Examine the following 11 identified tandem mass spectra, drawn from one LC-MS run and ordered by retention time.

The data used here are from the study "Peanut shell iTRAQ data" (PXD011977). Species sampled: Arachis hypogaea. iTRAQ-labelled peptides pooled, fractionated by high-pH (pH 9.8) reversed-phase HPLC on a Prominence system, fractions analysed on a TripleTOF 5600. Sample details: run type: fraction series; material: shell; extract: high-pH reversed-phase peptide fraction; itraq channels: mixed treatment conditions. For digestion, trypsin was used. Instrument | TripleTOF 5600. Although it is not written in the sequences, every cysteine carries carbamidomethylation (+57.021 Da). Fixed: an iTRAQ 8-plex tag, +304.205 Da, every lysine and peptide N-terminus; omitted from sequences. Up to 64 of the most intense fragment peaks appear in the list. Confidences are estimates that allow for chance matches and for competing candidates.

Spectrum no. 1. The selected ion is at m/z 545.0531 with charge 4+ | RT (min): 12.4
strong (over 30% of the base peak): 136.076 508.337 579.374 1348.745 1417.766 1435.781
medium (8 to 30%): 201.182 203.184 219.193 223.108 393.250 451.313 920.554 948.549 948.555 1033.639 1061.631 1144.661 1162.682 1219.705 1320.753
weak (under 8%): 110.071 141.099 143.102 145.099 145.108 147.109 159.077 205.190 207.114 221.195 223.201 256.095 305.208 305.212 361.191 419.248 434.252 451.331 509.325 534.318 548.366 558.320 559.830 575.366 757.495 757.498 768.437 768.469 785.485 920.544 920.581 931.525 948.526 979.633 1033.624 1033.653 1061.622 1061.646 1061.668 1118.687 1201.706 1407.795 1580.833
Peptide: NRPIYITGESYAGK (prob. 99%)
Modifications: only the fixed ones
Backbone bonds with an ion: 11 of 13
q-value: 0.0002
Stretches of unproven order: R2-I4
Annotated peaks: 451.313: y1 +K; 508.337: y2 +G; 579.374: y3 +A; 419.248: b1 +N; 785.485: b4 +RPI; 393.250: b4++; 948.555: b5 +Y; 1061.646: b6 +I; 1162.682: b7 +T; 1219.705: b8 +G; 1348.745: b9 +E; 1435.781: b10 +S; 558.320: b2-NH3; 768.469: b4-NH3; 931.525: b5-NH3; 1144.661: b7-H2O; 1201.706: b8-H2O; 1417.766: b10-H2O; 1580.833: b11-H2O; 757.495: a4; 920.554: a5; 1033.639: a6; 1320.753: a9; 159.077: internal-TG; 136.076: imm Y; 305.212: tag ion

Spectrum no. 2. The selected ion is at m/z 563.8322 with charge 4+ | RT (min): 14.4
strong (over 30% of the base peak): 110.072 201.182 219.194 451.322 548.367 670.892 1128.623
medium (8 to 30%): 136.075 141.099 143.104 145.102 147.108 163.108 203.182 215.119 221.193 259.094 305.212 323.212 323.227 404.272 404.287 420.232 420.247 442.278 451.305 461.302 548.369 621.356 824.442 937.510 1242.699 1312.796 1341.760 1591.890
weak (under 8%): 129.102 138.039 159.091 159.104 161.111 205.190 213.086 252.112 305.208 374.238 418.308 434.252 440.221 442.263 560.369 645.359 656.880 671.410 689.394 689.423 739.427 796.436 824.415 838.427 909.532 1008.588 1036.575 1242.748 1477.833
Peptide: VGVEARPDLVHNIPK (prob. 99%)
Modifications: only the fixed ones
Backbone bonds with an ion: 11 of 14
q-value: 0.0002
Stretches of unproven order: A5-D8
Annotated peaks: 451.322: y1 +K; 548.369: y2 +P; 404.287: b1 +V; 461.302: b2 +G; 560.369: b3 +V; 689.423: b4 +E; 1128.623: b8; 621.356: b9++ +L; 670.892: b10++ +V; 1477.833: b11 +H; 739.427: b11++; 1591.890: b12 +N; 796.436: b12++; 671.410: b4-H2O; 440.221: internal-ARPD; 110.072: imm H; 305.212: tag ion

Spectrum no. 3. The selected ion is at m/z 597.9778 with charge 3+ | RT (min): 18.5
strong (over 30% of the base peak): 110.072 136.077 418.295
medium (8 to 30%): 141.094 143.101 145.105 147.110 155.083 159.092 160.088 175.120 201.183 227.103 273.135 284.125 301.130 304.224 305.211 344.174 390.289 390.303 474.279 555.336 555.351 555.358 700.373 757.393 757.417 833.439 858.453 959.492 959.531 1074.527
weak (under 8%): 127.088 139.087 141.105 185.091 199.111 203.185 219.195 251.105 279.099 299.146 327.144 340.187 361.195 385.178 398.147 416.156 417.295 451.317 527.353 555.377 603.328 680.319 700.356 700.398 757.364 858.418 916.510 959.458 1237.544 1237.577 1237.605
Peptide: IHYDTTGPEIWR (prob. 99%)
Modifications: only the fixed ones
Backbone bonds with an ion: 11 of 11
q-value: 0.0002
Stretches of unproven order: none
Annotated peaks: 175.120: y1 +R; 361.195: y2 +W; 474.279: y3 +I; 603.328: y4 +E; 700.373: y5 +P; 757.393: y6 +G; 858.453: y7 +T; 959.492: y8 +T; 1074.527: y9 +D; 1237.577: y10 +Y; 418.295: b1 +I; 555.358: b2 +H; 833.439: b4 +YD; 344.174: y2-NH3; 700.398: b3-H2O; 390.303: a1; 527.353: a2; 155.083: internal-GP; 227.103: internal-PE; 273.135: internal-HY-CO; 284.125: internal-GPE; 301.130: internal-HY; 340.187: internal-PEI; 416.156: internal-HYD; 110.072: imm H; 136.077: imm Y; 159.092: imm W; 305.211: tag ion

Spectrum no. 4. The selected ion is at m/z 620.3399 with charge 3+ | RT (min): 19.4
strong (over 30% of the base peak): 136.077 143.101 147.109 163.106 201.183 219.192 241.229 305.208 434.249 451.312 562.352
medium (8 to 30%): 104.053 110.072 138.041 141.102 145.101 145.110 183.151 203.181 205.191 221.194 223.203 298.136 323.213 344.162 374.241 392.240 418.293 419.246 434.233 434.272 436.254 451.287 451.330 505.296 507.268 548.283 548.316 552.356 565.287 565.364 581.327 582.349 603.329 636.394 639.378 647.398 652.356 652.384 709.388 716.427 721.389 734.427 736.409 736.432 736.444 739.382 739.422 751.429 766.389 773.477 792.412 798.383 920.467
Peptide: SIGM[Oxidation]IDSVPGMK (prob. 99%)
Modifications: oxidation on M4
Backbone bonds with an ion: 7 of 11
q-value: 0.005
Taxon: Arachis hypogaea
Stretches of unproven order: I2-G3, I5-V8
Annotated peaks: 451.312: y1 +K; 582.349: y2 +M; 639.378: y3 +G; 736.432: y4 +P; 392.240: b1 +S; 562.352: b3 +IG; 709.388: b4 +M[Oxidation]; 104.053: imm M

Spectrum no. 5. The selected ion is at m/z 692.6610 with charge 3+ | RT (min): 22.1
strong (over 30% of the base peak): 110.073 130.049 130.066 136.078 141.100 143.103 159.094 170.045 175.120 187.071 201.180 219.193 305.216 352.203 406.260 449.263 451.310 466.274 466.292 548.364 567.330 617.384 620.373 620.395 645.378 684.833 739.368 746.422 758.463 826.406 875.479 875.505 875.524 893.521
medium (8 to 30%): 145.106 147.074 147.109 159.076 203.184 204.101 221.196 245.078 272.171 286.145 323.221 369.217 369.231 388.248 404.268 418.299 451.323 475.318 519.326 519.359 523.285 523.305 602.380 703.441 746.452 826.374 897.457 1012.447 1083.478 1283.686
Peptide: SGPVLHQDDDIFDEGQ (prob. 90%)
Modifications: only the fixed ones
Backbone bonds with an ion: 6 of 15
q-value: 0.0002
Taxon: Arachis hypogaea
Stretches of unproven order: S1-G2, P3-V4, H6-D10, I11-E14
Annotated peaks: 147.074: y1 +Q; 204.101: y2 +G; 449.263: b2 +SG; 645.378: b4 +PV; 758.463: b5 +L; 684.833: b10++; 130.049: y1-NH3; 187.071: y2-NH3; 617.384: a4; 110.073: imm H

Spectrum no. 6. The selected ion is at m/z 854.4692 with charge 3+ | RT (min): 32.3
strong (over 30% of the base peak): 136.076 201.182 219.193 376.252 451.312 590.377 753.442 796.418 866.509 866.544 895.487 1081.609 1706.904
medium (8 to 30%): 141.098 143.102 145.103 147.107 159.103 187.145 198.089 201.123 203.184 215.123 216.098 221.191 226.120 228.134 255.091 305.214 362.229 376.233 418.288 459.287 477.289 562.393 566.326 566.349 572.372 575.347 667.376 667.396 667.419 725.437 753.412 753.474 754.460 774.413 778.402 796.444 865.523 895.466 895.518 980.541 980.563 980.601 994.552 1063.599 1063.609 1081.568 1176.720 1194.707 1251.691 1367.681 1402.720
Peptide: ATLYLNTLGGDGSVVETDK (prob. 98%)
Modifications: only the fixed ones
Backbone bonds with an ion: 13 of 18
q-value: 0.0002
Stretches of unproven order: G9-V14
Annotated peaks: 451.312: y1 +K; 566.349: y2 +D; 667.396: y3 +T; 796.444: y4 +E; 895.518: y5 +V; 1367.681: y11; 376.252: b1 +A; 477.289: b2 +T; 590.377: b3 +L; 753.442: b4 +Y; 866.544: b5 +L; 980.563: b6 +N; 1081.609: b7 +T; 1194.707: b8 +L; 1063.599: y7-H2O; 459.287: b2-H2O; 572.372: b3-H2O; 1063.609: b7-H2O; 562.393: a3; 198.089: internal-NT-H2O; 216.098: internal-NT; 228.134: internal-LN; 136.076: imm Y; 305.214: tag ion

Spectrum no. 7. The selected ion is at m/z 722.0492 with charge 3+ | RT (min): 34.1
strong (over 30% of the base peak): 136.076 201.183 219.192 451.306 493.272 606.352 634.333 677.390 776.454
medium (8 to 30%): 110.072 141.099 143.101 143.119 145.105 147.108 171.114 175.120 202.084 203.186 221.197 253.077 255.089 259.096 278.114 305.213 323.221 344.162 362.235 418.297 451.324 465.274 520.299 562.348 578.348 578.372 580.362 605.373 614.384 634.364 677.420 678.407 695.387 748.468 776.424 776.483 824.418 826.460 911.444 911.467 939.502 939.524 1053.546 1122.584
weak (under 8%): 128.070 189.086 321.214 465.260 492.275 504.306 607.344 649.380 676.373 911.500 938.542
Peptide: GMLAVYNSLSEDEK (prob. 99%)
Modifications: only the fixed ones
Backbone bonds with an ion: 11 of 13
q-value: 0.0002
Stretches of unproven order: N7-L9
Annotated peaks: 451.324: y1 +K; 580.362: y2 +E; 695.387: y3 +D; 824.418: y4 +E; 911.467: y5 +S; 362.235: b1 +G; 493.272: b2 +M; 606.352: b3 +L; 677.390: b4 +A; 776.454: b5 +V; 939.524: b6 +Y; 562.348: y2-H2O; 1122.584: b8-H2O; 465.274: a2; 578.372: a3; 748.468: a5; 143.119: internal-AV-CO; 171.114: internal-AV; 278.114: internal-YN; 136.076: imm Y; 305.213: tag ion

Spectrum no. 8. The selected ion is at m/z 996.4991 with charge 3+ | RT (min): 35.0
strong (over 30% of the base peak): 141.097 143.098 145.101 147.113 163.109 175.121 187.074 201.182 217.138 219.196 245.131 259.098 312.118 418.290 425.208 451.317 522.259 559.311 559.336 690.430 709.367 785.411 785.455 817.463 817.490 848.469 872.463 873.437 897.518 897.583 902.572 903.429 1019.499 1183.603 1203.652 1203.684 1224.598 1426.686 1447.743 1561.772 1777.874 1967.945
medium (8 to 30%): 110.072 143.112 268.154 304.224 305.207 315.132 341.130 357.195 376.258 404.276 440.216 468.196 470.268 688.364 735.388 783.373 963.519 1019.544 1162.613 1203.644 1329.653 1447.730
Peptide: RDIQLSADEDGGPFYFSPESPLSR (prob. 90%)
Modifications: only the fixed ones
Backbone bonds with an ion: 11 of 23
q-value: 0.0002
Taxon: Arachis hypogaea
Stretches of unproven order: R1-Q4, L5-D8, E9-D10, F14-Y15, S20-S23
Annotated peaks: 175.121: y1 +R; 559.311: y5; 688.364: y6 +E; 785.411: y7 +P; 872.463: y8 +S; 1019.499: y9 +F; 1329.653: y11 +FY; 1426.686: y12 +P; 817.490: b4; 1203.652: b8; 1447.730: b10 +ED; 1561.772: b12 +GG

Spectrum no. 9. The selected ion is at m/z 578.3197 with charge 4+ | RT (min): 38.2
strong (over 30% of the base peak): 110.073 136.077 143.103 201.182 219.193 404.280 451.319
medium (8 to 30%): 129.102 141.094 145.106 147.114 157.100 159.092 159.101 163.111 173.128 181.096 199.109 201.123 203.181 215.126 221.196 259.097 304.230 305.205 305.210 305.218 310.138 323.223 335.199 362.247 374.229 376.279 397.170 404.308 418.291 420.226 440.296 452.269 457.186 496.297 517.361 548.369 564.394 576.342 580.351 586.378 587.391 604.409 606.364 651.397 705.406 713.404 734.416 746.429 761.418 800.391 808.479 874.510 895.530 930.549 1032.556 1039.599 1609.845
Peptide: VLSPTESFIHSLDEK (prob. 99%)
Modifications: only the fixed ones
Backbone bonds with an ion: 8 of 14
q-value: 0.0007
Stretches of unproven order: T5-I9, H10-S11, L12-D13
Annotated peaks: 451.319: y1 +K; 580.351: y2 +E; 808.479: y4 +LD; 1032.556: y6 +HS; 1609.845: y11; 404.280: b1 +V; 517.361: b2 +L; 604.409: b3 +S; 586.378: b3-H2O; 110.073: imm H; 305.210: tag ion

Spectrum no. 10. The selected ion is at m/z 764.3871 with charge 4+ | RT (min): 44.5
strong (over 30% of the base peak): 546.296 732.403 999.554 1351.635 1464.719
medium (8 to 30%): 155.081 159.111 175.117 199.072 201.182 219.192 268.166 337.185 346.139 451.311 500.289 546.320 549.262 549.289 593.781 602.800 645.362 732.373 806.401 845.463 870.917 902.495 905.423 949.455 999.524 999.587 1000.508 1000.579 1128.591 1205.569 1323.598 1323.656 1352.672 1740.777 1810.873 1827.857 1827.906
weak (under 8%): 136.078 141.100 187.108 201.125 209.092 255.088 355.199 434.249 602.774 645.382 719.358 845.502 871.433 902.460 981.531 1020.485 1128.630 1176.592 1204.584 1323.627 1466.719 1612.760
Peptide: EDERDAPSFLFESVEPGLSVSNIGR (prob. 99%)
Modifications: only the fixed ones
Backbone bonds with an ion: 18 of 24
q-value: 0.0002
Stretches of unproven order: E3-D5, P7-S8, S21-G24
Annotated peaks: 175.117: y1 +R; 546.296: y5; 645.362: y6 +V; 732.403: y7 +S; 845.463: y8 +L; 902.495: y9 +G; 999.554: y10 +P; 500.289: y10++; 1128.591: y11 +E; 434.249: b1 +E; 549.289: b2 +D; 949.455: b5 +ERD; 1020.485: b6 +A; 1204.584: b8 +PS; 602.800: b8++; 1351.635: b9 +F; 1464.719: b10 +L; 806.401: b11++ +F; 870.917: b12++ +E; 1827.857: b13 +S; 1205.569: b19++; 981.531: y10-H2O; 593.781: b8-H2O++; 1810.873: b13-NH3; 905.423: b13-H2O++; 155.081: internal-PG; 159.111: internal-SV-CO; 187.108: internal-SV; 268.166: internal-PGL; 355.199: internal-PGLS

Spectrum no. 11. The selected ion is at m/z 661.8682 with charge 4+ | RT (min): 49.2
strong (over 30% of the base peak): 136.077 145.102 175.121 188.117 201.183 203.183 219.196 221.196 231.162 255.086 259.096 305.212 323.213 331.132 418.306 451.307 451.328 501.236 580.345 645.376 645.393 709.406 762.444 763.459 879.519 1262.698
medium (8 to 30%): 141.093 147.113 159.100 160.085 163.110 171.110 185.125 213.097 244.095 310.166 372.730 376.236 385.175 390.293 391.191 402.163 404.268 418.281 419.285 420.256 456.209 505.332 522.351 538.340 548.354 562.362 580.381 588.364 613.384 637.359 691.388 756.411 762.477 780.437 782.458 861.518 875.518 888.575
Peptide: ISASVVASNEVIQYVAEEK (prob. 90%)
Modifications: only the fixed ones
Backbone bonds with an ion: 8 of 18
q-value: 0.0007
Stretches of unproven order: I1-S2, A3-V5, A7-N9, V11-Y14, E17-K19
Annotated peaks: 709.406: y3 +EEK; 780.437: y4 +A; 879.519: y5 +V; 756.411: y10++; 505.332: b2 +IS; 762.477: b5 +ASV; 861.518: b6 +V; 1262.698: b10; 691.388: y3-H2O; 762.444: y4-H2O; 645.393: b4-H2O; 136.077: imm Y; 305.212: tag ion